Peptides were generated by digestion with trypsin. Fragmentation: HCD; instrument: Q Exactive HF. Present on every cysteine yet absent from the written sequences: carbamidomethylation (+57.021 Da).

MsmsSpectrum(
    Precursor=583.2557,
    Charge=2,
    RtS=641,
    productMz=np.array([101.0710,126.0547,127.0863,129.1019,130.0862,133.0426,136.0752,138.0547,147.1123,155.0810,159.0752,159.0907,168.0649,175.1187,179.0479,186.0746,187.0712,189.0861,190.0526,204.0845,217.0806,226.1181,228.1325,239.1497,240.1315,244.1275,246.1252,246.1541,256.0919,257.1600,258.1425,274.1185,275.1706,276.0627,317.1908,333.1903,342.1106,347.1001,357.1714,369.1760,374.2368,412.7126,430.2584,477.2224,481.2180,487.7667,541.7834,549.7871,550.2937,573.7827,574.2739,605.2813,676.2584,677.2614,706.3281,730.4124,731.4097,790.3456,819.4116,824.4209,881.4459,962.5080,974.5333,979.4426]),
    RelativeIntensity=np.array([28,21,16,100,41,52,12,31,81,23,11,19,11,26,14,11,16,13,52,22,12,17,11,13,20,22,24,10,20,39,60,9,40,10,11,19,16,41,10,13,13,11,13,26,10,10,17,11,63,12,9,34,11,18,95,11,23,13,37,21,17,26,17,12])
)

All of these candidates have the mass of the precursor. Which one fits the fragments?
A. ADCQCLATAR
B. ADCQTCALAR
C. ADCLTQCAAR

Option: C; peptide: ADCLTQCAAR. Matched fragment ions of the b and y series: 6 for A, 6 for B and 10 for C.

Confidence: 99%
Peaks accounted for:
immonium Q	101.0710
immonium C(cam)	133.0426
a_2	159.0752
y_1	175.1187
b_2	187.0712
y_2	246.1541
y_3	317.1908
b_3	347.1001
y_4	477.2224
y_8-H2O^2+	481.2180
y_5	605.2813
y_6	706.3281
y_7	819.4116
y_8	979.4426